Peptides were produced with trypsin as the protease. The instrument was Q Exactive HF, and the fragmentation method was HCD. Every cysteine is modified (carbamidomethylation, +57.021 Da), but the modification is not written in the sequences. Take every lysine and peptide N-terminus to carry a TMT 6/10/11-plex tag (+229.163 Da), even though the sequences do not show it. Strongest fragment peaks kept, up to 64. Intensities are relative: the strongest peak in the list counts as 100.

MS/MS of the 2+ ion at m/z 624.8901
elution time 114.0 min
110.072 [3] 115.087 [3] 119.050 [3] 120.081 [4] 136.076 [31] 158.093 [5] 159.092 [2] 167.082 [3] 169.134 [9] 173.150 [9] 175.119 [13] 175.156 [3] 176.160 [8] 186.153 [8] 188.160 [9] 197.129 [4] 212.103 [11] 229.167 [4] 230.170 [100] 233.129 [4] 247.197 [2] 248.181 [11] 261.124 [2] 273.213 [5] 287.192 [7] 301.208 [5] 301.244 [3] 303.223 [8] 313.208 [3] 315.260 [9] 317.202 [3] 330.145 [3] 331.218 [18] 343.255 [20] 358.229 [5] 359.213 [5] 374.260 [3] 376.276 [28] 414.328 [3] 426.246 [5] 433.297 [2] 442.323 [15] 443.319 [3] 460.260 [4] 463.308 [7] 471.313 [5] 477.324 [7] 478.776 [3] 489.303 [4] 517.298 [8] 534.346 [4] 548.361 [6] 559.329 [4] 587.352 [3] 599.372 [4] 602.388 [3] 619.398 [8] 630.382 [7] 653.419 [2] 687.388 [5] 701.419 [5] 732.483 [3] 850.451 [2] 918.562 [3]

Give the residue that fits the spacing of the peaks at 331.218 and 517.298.
Observed 186.080, residue mass 186.079, matched to tryptophan (W).

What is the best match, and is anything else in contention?
TWLAATK (very high, 99%)

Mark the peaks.
376.276 (y1), 477.324 (y2), 548.361 (y3), 619.398 (y4), 732.483 (y5), 918.562 (y6), 331.218 (b1), 517.298 (b2), 630.382 (b3), 701.419 (b4), 358.229 (y5-NH3 2+), 303.223 (a1), 489.303 (a2), 602.388 (a3), 159.092 (imm(W)), 230.170 (tag ion)
Apparently also in the isolation window: ETVQYPVQYASK (3+, m/z 624.35): 460.260 (b2), 463.308 (y2), 534.346 (y3), 559.329 (b3), 687.388 (b4), 850.451 (b5)